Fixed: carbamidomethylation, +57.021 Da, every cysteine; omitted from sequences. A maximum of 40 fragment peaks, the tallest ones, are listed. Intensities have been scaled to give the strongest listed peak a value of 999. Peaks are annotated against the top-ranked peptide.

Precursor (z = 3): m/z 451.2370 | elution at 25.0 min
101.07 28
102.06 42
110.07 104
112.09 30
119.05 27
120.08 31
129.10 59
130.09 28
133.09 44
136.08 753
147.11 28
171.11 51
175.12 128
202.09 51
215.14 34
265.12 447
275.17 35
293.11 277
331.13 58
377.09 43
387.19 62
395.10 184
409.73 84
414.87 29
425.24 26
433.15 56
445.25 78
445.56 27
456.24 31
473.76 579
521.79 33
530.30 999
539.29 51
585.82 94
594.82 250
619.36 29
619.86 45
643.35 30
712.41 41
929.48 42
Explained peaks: 175.12 [y1]; 409.73 [y7²⁺]; 445.25 [y8²⁺]; 473.76 [y9²⁺]; 530.30 [y10²⁺]; 594.82 [y11²⁺]; 293.11 [b2]; 643.35 [y5-NH3]; 929.48 [y9-NH3]; 521.79 [y10-NH3²⁺]; 585.82 [y11-H2O²⁺]; 265.12 [a2]; 445.56 [parent-NH3³⁺]; 171.11 [internal IG]; 102.06 [imm. E]; 112.09 [imm. R-NH3]; 136.08 [imm. Y]
Best match: YEIGAGTSEIRR
ID confidence: 0.99
PTMs: none
Precursor error: -0.0 ppm
Backbone bonds with an ion: 6 of 11
Observed mass: 1350.689 Da
Residues whose order the peaks leave open: G6-R11

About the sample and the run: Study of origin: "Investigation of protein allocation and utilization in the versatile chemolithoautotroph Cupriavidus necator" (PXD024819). This one is from Cupriavidus necator H16. Recorded for this sample: strain: H16 (DSM 428); genome: GCA_000009285.2; material: whole cells; setting: chemostat steady state; medium: minimal medium, ammonium limitation (fructose carbon source); dilution rate: 0.20 per hour. The digesting enzyme was trypsin. The instrument in this experiment was Q Exactive HF; ions were fragmented by HCD.